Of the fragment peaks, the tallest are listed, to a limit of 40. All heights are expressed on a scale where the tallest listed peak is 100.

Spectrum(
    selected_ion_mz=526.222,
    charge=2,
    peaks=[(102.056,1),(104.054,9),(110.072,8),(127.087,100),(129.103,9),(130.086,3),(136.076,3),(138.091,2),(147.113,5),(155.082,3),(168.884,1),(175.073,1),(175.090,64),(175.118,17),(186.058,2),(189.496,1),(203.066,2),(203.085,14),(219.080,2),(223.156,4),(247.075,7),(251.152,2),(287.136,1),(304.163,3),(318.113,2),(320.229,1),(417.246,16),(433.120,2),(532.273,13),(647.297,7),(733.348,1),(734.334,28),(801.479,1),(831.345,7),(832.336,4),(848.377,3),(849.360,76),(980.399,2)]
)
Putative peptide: AMDSN(deam)DLER
Confidence in the match: 0.99
Formula: C40H66N12O19S
Cleavages seen: 8 of 8
Source protein: Large ribosomal subunit assembly factor BipA (bipA, O07631)
Protein positions: 44-52
Taxon: Bacillus subtilis
What each peak is:
- 102.056: imm(E)
- 104.054: imm(M)
- 175.073: int. DS-CO
- 175.090: a2+
- 175.118: y1+
- 203.066: int. DS
- 203.085: b2+
- 219.080: int. MD-CO
- 247.075: int. MD
- 287.136: y2-NH3+
- 304.163: y2+
- 318.113: b3+
- 417.246: y3+
- 433.120: int. DSN(deam)D
- 532.273: y4+
- 647.297: y5+
- 734.334: y6+
- 831.345: y7-H2O+
- 832.336: y7-NH3+
- 849.360: y7+
- 980.399: y8+

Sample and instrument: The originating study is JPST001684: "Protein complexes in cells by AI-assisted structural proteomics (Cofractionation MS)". Biological source: Bacillus subtilis subsp. subtilis str. 168. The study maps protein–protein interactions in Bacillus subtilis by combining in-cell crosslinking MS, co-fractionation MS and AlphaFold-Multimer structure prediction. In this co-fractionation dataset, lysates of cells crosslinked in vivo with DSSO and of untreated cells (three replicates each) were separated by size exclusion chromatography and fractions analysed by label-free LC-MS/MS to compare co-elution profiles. The sample: strain: 168. The peptides come from proteins digested with trypsin. Spectra were acquired on Q Exactive.